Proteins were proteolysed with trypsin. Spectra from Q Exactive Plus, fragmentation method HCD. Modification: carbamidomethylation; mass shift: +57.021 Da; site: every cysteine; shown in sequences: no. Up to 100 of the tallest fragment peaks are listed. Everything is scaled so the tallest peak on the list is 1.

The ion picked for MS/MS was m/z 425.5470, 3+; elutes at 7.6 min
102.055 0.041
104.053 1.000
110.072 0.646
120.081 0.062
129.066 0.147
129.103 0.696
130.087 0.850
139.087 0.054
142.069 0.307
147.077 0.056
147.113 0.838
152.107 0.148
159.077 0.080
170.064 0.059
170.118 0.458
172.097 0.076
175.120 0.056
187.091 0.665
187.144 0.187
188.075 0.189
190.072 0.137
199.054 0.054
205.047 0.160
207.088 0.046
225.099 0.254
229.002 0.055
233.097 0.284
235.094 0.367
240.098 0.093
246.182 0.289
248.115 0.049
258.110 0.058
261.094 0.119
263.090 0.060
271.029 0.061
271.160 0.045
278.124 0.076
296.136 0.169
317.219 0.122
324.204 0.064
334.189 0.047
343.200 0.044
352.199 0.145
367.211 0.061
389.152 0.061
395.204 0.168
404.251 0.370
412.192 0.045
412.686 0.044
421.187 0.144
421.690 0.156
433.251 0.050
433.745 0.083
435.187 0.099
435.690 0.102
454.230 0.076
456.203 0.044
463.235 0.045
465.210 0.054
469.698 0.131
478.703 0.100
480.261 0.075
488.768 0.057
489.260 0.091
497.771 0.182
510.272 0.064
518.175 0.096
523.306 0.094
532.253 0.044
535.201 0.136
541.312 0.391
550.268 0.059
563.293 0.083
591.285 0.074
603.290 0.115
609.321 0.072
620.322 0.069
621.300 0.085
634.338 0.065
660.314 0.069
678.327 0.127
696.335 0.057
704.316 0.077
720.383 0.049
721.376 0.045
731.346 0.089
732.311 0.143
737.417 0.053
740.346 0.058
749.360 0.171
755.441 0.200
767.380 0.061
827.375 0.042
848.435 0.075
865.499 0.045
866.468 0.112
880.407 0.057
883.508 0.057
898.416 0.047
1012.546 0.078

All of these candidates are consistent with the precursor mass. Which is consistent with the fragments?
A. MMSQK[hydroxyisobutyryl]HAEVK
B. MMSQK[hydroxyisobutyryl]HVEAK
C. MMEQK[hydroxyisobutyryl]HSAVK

MMEQK[hydroxyisobutyryl]HSAVK, candidate C. Matching b and y ions: 4 for A, 3 for B and 10 for C.

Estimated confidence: highly likely
Ion assignments: 104.053 is Imm-M, 130.087 is y1-NH3, 147.113 is y1, 129.103 is y1-H2O, 110.072 is Imm-H, 541.312 is y5, 404.251 is y4, 235.094 is a2, 246.182 is y2, 233.097 is int(ME-CO), 225.099 is int(HS), 755.441 is y6, 497.771 is y8-H2O^2, 296.136 is int(HSA), 395.204 is int(HSAV), 352.199 is int(K[hydroxyisobutyryl]H), 317.219 is y3, 261.094 is int(ME), 866.468 is y7-NH3, 523.306 is y5-H2O, 240.098 is int(EQ-H2O), 563.293 is y9-H2O^2, 433.745 is y7-NH3^2, 159.077 is int(SA), 1012.546 is y8, 278.124 is int(HSA-H2O), 480.261 is int(QK[hydroxyisobutyryl]H), 510.272 is int(K[hydroxyisobutyryl]HSA), 324.204 is int(K[hydroxyisobutyryl]H-CO), 389.152 is int(MEQ), 263.090 is b2, 258.110 is int(EQ), 883.508 is y7, 433.251 is y7-H2O^2, 207.088 is int(HS-H2O), 865.499 is y7-H2O, 271.160 is y5^2, 343.200 is int(QK[hydroxyisobutyryl]), 102.055 is Imm-E